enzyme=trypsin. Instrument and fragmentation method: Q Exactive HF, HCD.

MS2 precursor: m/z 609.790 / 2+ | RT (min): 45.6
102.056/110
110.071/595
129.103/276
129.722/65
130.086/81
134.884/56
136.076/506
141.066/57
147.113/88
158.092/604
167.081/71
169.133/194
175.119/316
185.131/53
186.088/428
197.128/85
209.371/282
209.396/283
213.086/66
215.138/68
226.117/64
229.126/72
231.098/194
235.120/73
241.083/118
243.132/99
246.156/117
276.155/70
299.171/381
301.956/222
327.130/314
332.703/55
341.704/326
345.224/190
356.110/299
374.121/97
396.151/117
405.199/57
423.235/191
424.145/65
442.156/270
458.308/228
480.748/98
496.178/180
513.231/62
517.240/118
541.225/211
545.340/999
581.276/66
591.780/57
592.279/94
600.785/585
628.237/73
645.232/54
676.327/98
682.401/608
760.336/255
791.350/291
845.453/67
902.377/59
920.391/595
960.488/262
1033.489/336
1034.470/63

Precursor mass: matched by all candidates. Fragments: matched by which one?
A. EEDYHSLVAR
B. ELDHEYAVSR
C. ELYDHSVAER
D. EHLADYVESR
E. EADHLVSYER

Answer: A
Matched b and y ions: 11 for A, 2 for B, 2 for C, 1 for D and 1 for E.

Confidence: very strong
Fragment ions:
a_1 102.056
H immonium 110.071
Y immonium 136.076
y_1-NH3 158.092
y_1 175.119
y_2-NH3 229.126
a_2 231.098
b_2-H2O 241.083
y_2 246.156
y_6++ 341.704
y_3 345.224
b_3-H2O 356.110
b_3 374.121
y_7++ 423.235
y_4 458.308
y_8++ 480.748
y_5 545.340
prec-H2O++ 600.785
y_6 682.401
y_8 960.488